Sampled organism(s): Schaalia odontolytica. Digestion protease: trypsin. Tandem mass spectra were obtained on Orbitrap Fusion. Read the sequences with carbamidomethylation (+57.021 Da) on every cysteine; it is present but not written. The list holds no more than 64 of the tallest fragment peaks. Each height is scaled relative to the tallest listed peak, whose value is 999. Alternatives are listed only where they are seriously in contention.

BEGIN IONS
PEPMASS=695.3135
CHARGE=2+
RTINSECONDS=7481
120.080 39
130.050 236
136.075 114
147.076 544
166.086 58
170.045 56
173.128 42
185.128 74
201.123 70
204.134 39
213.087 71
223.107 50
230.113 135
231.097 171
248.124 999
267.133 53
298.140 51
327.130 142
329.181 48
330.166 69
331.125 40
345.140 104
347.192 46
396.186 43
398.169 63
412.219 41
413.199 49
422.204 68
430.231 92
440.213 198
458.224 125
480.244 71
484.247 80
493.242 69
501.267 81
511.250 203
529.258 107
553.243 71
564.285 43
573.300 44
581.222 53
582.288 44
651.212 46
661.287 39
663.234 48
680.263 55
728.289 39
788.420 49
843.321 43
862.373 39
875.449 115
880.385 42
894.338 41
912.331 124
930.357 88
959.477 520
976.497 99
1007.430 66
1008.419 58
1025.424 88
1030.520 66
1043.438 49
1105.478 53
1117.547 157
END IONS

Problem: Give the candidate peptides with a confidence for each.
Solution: YSNSEFDSLVTQ
How sure: 0.99
Not ruled out: none in contention

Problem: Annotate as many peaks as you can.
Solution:
248.124	y2+
147.076	y1+
130.050	y1-NH3+
231.097	y2-NH3+
230.113	y2-H2O+
912.331	b8-H2O+
136.075	Y immonium
1025.424	b9-H2O+
930.357	b8+
201.123	SL internal
330.166	y3-NH3+
581.222	b5+
223.107	a2+
1043.438	b9+
329.181	y3-H2O+
347.192	y3+
843.321	b7+
173.128	SL-CO internal
331.125	NSE internal
120.080	F immonium
728.289	b6+

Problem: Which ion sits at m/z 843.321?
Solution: The ion b7+ accounts for m/z 843.321: the first 7 residues (YSNSEFD), charge 1+.